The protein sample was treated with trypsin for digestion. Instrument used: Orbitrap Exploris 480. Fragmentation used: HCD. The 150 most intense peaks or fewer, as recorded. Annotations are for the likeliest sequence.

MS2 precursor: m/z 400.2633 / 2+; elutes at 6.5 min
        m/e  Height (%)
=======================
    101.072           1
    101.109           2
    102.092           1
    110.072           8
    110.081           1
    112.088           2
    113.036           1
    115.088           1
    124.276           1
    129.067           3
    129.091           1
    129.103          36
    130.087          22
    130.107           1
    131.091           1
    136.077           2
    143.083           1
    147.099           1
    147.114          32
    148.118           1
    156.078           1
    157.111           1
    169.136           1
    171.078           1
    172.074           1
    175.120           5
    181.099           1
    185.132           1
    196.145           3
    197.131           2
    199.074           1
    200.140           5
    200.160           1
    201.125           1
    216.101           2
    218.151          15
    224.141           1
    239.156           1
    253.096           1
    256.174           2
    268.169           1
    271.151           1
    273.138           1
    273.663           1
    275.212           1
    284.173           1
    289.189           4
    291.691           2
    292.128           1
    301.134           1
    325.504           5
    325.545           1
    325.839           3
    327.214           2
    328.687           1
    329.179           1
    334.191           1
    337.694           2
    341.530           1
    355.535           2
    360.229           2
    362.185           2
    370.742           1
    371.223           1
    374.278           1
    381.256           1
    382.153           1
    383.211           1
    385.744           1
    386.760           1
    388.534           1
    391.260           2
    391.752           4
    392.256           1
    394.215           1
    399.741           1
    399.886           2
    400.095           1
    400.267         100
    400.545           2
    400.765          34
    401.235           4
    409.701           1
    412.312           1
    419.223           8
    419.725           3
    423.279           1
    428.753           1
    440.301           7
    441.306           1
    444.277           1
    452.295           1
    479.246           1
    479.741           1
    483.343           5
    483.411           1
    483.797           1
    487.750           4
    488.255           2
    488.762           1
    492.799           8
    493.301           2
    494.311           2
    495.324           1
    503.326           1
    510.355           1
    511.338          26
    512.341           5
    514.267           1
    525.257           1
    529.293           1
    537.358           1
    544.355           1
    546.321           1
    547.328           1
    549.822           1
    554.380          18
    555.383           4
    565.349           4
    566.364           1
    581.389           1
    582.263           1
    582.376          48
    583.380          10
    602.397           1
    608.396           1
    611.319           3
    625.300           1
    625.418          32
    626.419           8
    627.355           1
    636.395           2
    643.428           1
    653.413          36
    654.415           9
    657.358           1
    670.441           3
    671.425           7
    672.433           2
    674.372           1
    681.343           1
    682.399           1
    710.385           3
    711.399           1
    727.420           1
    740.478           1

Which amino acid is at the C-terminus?
The residue is lysine (K).

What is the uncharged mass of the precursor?
(m/z − 1.00728) × 2 = 798.512 Da.

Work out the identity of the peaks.
mz,ion
101.109,K immonium
112.088,R-NH3 immonium
115.088,internal-AA-CO
129.103,y1-H2O+
130.087,y1-NH3+
130.107,y1-H2O+ isotope
131.091,y1-NH3+ isotope
143.083,internal-AA
147.114,y1+
148.118,y1+ isotope
200.140,y2-H2O+
201.125,y2-NH3+
218.151,y2+
289.189,y3+
291.691,b6++
327.214,b3+
360.229,y4+
391.260,precursor-H2O++
391.752,precursor-NH3++
392.256,precursor-NH3++ isotope
440.301,b4+
441.306,b4+ isotope
483.343,a5+
494.311,b5-NH3+
511.338,b5+
512.341,b5+ isotope
554.380,a6+
555.383,a6+ isotope
565.349,b6-NH3+
582.376,b6+
583.380,b6+ isotope
625.418,a7+
626.419,a7+ isotope
653.413,b7+
654.415,b7+ isotope

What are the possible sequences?
RVALAAAK (99%)